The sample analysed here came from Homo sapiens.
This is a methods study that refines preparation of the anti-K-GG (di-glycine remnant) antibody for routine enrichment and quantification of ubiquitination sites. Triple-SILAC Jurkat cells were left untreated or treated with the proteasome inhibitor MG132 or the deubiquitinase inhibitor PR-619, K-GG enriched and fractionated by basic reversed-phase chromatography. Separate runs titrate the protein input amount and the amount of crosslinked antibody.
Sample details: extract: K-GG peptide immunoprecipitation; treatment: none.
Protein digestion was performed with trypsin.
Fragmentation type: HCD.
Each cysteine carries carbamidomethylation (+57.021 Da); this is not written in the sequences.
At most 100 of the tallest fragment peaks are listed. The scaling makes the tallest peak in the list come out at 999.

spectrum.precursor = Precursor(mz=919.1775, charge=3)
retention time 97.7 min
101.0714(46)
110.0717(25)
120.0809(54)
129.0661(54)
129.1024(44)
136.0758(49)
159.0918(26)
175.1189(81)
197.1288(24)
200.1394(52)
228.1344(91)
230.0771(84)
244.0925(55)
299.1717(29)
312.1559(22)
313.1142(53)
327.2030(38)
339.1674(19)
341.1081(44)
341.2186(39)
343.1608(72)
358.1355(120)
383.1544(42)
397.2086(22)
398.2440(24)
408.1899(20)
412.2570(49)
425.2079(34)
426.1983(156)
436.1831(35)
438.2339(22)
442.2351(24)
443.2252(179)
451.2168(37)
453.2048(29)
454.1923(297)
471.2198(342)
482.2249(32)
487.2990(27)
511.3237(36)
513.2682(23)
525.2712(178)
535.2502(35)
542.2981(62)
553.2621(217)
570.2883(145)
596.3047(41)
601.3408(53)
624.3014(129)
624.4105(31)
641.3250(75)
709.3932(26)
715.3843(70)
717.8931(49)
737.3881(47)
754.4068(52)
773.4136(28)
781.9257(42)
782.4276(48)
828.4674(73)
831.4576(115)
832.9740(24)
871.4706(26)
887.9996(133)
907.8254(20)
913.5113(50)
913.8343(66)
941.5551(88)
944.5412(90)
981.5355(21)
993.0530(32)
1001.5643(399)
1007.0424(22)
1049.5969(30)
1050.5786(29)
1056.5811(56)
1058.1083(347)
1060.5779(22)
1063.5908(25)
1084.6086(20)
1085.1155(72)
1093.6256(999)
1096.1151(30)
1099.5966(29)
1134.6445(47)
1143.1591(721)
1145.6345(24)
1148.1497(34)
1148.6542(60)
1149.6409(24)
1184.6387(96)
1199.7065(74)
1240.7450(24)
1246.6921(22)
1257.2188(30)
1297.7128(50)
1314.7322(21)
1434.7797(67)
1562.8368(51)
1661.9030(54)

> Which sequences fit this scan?
#1 GADNLVAINLIVQHIQDILNGGPSKR (confidence 99%)

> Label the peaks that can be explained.
a2 at 101.0714, imm H at 110.0717, b2 at 129.0661, y1 at 175.1189, NL-CO internal at 200.1394, NL internal at 228.1344, DN internal at 230.0771, b3 at 244.0925, AIN internal at 299.1717, NLV internal at 327.2030, b4-NH3 at 341.1081, INL internal at 341.2186, DNL internal at 343.1608, b4 at 358.1355, AINL internal at 412.2570, a5 at 443.2252, b5-H2O at 453.2048, b5-NH3 at 454.1923, b5 at 471.2198, y4 at 487.2990, b6-NH3 at 553.2621, b6 at 570.2883, y6 at 601.3408, b7-NH3 at 624.3014, b7 at 641.3250, y7 at 715.3843, y13(2+) at 717.8931, b8-NH3 at 737.3881, b8 at 754.4068, y14-NH3(2+) at 773.4136, y14(2+) at 781.9257, y14(2+) iso1 at 782.4276, y8 at 828.4674, y15(2+) at 831.4576, y16(2+) at 887.9996, p-NH3(3+) at 913.5113, y9 at 941.5551, y17(2+) at 944.5412, b10 at 981.5355, y18-NH3(2+) at 993.0530, y18(2+) at 1001.5643, y19-NH3(2+) at 1049.5969, y10 at 1056.5811, y19(2+) at 1058.1083, y20-H2O(2+) at 1084.6086, y20-NH3(2+) at 1085.1155, y20(2+) at 1093.6256, y21-NH3(2+) at 1134.6445, y21(2+) at 1143.1591, y11 at 1184.6387, y22(2+) at 1199.7065, y12 at 1297.7128, y13 at 1434.7797, y14 at 1562.8368, y15 at 1661.9030

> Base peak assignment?
m/z 1093.6256 represents y20(2+), namely the last 20 residues (AINLIVQHIQDILNGGPSKR), charge 2+.

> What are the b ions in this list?
b2, b3, b4, b5, b6, b7, b8 and b10.

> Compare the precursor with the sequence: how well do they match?
Using the theoretical m/z of 919.1786, one obtains an error of -1.2 ppm.

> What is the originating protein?
Uridine-cytidine kinase 2 (UCK2, Q9BZX2), residues 211 to 236.